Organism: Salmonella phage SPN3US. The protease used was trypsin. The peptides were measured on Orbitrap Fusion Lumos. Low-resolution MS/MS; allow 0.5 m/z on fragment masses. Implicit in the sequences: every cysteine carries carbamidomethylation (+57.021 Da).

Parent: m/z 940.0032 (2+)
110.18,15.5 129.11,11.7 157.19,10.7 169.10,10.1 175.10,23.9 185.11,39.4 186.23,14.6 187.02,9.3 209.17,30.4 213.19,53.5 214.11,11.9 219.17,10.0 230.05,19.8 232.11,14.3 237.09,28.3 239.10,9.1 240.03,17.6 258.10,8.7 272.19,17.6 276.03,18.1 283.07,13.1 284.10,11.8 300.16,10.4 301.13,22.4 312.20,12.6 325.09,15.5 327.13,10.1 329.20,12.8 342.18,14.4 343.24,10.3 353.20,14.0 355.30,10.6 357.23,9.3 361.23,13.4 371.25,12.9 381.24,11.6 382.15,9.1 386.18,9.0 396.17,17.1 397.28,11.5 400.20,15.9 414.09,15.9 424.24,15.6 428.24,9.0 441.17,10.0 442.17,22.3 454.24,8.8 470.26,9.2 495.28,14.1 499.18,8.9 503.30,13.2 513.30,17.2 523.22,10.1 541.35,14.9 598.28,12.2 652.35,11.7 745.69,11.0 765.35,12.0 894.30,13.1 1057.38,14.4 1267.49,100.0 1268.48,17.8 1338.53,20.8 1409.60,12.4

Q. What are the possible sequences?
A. {"LVVSAAAPLYEIYQGER": "very strong, 99%"}

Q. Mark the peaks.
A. 175.10: y1, 185.11: a2, 213.19: b2, 312.20: b3, 361.23: y3, 371.25: a4, 381.24: b4-H2O, 442.17: a5, 470.26: b5, 513.30: a6, 523.22: b6-H2O, 541.35: b6, 652.35: y5, 765.35: y6, 894.30: y7, 1057.38: y8, 1267.49: y10, 1268.48: y10 iso1, 1338.53: y11, 1409.60: y12

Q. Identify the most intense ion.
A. You are looking at y10 at m/z 1267.49, which corresponds to the last 10 residues (PLYEIYQGER), charge 1+.

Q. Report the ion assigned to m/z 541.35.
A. Peak m/z 541.35 -> b6: the first 6 residues (LVVSAA), charge 1+.

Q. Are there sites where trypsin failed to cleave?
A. No missed cleavages.